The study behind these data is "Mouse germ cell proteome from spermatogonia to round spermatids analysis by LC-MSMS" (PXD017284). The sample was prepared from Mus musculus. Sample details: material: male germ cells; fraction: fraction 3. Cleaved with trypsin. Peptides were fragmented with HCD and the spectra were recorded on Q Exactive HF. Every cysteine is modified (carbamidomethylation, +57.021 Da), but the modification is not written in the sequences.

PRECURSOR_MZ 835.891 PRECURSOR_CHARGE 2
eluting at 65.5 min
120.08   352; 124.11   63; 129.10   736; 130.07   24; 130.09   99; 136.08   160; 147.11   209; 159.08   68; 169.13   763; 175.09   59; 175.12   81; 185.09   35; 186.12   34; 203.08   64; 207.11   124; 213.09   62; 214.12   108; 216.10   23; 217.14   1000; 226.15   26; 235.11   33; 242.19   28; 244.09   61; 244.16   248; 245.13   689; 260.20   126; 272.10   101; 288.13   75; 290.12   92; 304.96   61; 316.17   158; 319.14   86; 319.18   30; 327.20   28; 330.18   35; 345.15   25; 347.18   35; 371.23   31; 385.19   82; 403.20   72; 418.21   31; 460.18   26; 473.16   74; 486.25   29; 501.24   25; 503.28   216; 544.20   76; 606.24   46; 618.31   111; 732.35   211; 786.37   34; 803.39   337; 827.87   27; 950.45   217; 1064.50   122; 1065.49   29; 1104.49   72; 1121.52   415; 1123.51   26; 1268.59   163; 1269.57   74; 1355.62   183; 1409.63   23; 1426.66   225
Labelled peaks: 147.11 -> y1 +K, 260.20 -> y2 +I, 503.28 -> y4 +NE, 618.31 -> y5 +D, 732.35 -> y6 +N, 803.39 -> y7 +A, 950.45 -> y8 +F, 1064.50 -> y9 +N, 1121.52 -> y10 +G, 1268.59 -> y11 +F, 1355.62 -> y12 +S, 1426.66 -> y13 +A, 245.13 -> b2 +IM, 316.17 -> b3 +A, 403.20 -> b4 +S, 129.10 -> y1-H2O, 130.09 -> y1-NH3, 242.19 -> y2-H2O, 371.23 -> y3-H2O, 486.25 -> y4-NH3, 786.37 -> y7-NH3, 1104.49 -> y10-NH3, 1409.63 -> y13-NH3, 385.19 -> b4-H2O, 217.14 -> a2, 159.08 -> internal AS, 175.09 -> internal MA-CO, 203.08 -> internal MA, 207.11 -> internal SF-CO, 216.10 -> internal NE-CO, 235.11 -> internal SF, 244.09 -> internal NE, 272.10 -> internal MAS-H2O, 290.12 -> internal MAS, 319.14 -> internal FGN, 473.16 -> internal NDNE, 120.08 -> imm. F
Candidate: IMASFGNFANDNEIK
Conf.: 99%
PTMs: none
Chemical formula: C73H111N19O24S
Calculated monoisotopic mass: 1669.7770 Da
Explained intensity: 75%
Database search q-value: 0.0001